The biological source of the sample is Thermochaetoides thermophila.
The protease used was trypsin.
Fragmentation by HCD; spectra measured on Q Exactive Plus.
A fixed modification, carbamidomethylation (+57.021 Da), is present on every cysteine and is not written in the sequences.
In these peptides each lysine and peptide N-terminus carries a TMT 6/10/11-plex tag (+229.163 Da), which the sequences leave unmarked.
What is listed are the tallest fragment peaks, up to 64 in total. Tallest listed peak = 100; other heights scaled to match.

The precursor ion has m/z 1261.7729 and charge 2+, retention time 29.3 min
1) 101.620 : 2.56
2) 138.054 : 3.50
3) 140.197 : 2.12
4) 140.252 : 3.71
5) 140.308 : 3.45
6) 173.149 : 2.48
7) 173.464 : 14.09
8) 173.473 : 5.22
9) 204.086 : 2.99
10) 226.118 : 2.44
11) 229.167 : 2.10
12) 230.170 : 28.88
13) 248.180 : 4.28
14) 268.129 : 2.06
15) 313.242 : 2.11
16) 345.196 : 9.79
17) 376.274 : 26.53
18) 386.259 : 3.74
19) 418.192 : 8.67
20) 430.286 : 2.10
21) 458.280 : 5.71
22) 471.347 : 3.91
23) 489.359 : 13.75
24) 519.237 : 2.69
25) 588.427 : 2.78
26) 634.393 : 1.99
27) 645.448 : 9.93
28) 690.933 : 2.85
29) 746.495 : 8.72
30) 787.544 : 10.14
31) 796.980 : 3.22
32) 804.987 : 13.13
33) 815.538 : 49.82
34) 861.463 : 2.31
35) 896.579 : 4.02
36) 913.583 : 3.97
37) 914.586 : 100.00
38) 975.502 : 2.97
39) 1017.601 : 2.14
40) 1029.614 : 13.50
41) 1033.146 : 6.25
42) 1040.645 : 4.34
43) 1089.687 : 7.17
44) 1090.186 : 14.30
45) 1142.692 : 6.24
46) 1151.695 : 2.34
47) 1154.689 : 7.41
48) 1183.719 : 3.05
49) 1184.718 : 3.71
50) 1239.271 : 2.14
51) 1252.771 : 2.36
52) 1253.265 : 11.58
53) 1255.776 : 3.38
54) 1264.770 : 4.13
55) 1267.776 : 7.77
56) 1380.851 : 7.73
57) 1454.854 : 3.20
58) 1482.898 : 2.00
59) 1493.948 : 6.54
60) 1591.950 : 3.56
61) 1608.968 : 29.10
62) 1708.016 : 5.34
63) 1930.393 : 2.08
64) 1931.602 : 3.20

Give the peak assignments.
226.118 -> int. PQ, 230.170 -> whole tag, 345.196 -> b1+, 376.274 -> y1+, 430.286 -> a2+, 458.280 -> b2+, 471.347 -> y2-H2O+, 489.359 -> y2+, 588.427 -> y3+, 645.448 -> y4+, 690.933 -> b8++, 746.495 -> y5+, 787.544 -> a3+, 796.980 -> y13-H2O++, 804.987 -> b10++, 815.538 -> b3+, 896.579 -> y7-H2O+, 914.586 -> y7+, 1017.601 -> b15++, 1029.614 -> y8+, 1033.146 -> y15++, 1040.645 -> b5+, 1089.687 -> y16++, 1090.186 -> y16++ iso1, 1142.692 -> y9+, 1154.689 -> b6+, 1252.771 -> precursor-H2O++, 1253.265 -> precursor-NH3++, 1255.776 -> y10+, 1267.776 -> b7+, 1380.851 -> b8+, 1482.898 -> y12+, 1493.948 -> b9+, 1591.950 -> b10-NH3+, 1608.968 -> b10+, 1708.016 -> y14+

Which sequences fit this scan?
DIKPQNLLLDPATGVLK
Estimated confidence: 0.99

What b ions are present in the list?
b1, b2, b3, b5, b6, b7, b8, b9, b10 and b15.

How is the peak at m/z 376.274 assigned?
mz=376.274; ion=y1+; description=the last residue (K), charge 1+

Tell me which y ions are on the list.
y1, y2, y3, y4, y5, y7, y8, y9, y10, y12, y14, y15 and y16.

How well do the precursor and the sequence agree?
With a calculated m/z of 1261.7799, the error comes to -5.5 ppm.